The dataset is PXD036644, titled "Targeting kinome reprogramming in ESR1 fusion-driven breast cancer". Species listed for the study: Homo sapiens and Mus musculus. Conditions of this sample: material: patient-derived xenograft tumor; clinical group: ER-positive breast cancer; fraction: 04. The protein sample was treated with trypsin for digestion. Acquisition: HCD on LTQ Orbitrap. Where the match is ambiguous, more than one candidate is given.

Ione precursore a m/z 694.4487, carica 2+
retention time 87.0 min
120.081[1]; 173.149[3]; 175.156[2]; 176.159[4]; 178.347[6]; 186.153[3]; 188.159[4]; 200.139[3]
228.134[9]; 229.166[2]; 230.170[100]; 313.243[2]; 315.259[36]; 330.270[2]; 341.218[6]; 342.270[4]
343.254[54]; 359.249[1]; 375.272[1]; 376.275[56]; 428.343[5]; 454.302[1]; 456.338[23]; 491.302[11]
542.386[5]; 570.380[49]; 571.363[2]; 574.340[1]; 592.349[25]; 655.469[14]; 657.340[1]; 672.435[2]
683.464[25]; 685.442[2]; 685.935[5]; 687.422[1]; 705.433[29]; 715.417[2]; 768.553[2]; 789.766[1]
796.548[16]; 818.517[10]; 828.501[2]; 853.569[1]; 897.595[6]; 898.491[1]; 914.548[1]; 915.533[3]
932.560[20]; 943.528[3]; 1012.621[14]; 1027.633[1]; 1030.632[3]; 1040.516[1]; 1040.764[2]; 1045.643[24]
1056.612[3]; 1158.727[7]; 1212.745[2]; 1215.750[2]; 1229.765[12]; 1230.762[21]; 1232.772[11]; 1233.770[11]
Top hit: (+229.16)-IINILTDK(+229.16) (prob. 0.50) / (+229.16)-IINLLTDK(+229.16) (prob. 0.50)
Leucine and isoleucine cannot be told apart here.
Fragment annotation (best match): intact tag at 230.170, y1 at 376.275, b1 at 343.254, b3 at 570.380, a1 at 315.259, y4 at 705.433, b4 at 683.464, y3 at 592.349, y7 at 1045.643, b2 at 456.338, y6 at 932.560, b5 at 796.548, b7 at 1012.621, a4 at 655.469, y2 at 491.302, y5 at 818.517, int. IN at 228.134, int. INI at 341.218, b6 at 897.595, a3 at 542.386, a2 at 428.343, precursor-NH3²⁺ at 685.935, int. IN-CO at 200.139, y6-NH3 at 915.533, a5 at 768.553, precursor-H2O²⁺ at 685.442, y4-H2O at 687.422, y1-NH3 at 359.249, y7-H2O at 1027.633, int. INIL at 454.302, y3-H2O at 574.340, y6-H2O at 914.548